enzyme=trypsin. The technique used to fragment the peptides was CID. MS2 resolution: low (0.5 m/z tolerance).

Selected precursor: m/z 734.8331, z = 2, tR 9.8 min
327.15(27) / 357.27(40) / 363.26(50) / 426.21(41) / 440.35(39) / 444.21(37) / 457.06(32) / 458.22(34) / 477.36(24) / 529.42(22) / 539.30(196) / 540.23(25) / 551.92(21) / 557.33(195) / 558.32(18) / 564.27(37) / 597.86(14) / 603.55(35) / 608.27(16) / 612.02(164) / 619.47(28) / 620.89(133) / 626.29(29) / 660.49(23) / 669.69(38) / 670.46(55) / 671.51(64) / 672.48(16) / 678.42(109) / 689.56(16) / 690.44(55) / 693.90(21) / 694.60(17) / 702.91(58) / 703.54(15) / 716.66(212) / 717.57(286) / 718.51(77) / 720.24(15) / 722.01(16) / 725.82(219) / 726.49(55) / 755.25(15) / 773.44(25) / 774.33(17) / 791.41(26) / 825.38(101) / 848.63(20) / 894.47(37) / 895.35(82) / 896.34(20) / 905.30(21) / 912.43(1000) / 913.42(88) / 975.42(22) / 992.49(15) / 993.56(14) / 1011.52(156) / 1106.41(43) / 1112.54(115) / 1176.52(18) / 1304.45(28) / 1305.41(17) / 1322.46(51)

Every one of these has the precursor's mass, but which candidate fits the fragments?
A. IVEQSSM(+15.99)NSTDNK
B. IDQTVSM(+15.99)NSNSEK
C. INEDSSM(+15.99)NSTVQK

B, which is IDQTVSM(+15.99)NSNSEK.

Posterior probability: 99%
Annotation: 363.26 = y3 | 477.36 = y4 | 564.27 = y5 | 825.38 = y7 | 912.43 = y8 | 1011.52 = y9 | 1112.54 = y10 | 620.89 = y11++ | 357.27 = b3 | 458.22 = b4 | 557.33 = b5 | 791.41 = b7 | 992.49 = b9 | 1106.41 = b10 | 1322.46 = b12 | 660.49 = y6-H2O | 894.47 = y8-H2O | 895.35 = y8-NH3 | 612.02 = y11-H2O++ | 440.35 = b4-H2O | 539.30 = b5-H2O | 626.29 = b6-H2O | 773.44 = b7-H2O | 975.42 = b9-NH3 | 1176.52 = b11-NH3 | 529.42 = a5 | 678.42 = y6 or y12++ | 725.82 = parent-H2O++ | 558.32 = b5 M+1 | 896.34 = y8-NH3 M+1 | 913.42 = y8 M+1